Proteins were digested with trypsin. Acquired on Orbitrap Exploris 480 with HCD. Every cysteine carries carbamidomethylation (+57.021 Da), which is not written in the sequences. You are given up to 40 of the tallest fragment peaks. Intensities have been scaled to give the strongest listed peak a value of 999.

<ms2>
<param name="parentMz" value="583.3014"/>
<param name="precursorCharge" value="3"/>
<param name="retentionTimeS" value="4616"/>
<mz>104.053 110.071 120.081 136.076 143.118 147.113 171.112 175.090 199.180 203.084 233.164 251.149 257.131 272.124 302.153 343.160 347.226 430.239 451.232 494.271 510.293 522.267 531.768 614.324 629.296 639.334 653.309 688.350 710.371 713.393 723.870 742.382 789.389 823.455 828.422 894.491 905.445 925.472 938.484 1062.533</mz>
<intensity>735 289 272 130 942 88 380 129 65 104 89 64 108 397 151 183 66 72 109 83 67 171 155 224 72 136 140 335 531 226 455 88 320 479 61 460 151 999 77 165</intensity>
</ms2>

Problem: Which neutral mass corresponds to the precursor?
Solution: Multiplying (m/z − 1.00728) by 3 gives a neutral mass of 1746.882 Da.

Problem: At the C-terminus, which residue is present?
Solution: Residue: arginine (R).

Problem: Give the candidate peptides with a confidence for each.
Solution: GLMAAEIHPDVPSPASR, very strong

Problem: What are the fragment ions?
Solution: [(104.05, "imm(M)"), (110.07, "imm(H)"), (143.12, "a2"), (171.11, "b2"), (175.09, "internal-MA-CO"), (203.08, "internal-MA"), (251.15, "internal-IH"), (302.15, "b3"), (430.24, "y4"), (451.23, "internal-AEIH"), (531.77, "y10²⁺"), (614.32, "y6"), (688.35, "y13²⁺"), (713.39, "y7"), (723.87, "y14²⁺"), (789.39, "y15²⁺"), (828.42, "y8"), (925.47, "y9"), (1062.53, "y10")]
Likely also present: GDVALAEYSLK/2 at m/z 583.31, with y1 147.11, b3 272.12, b4 343.16, y3 347.23, y4 510.29, y5 639.33, y6 710.37, y7 823.46, y8 894.49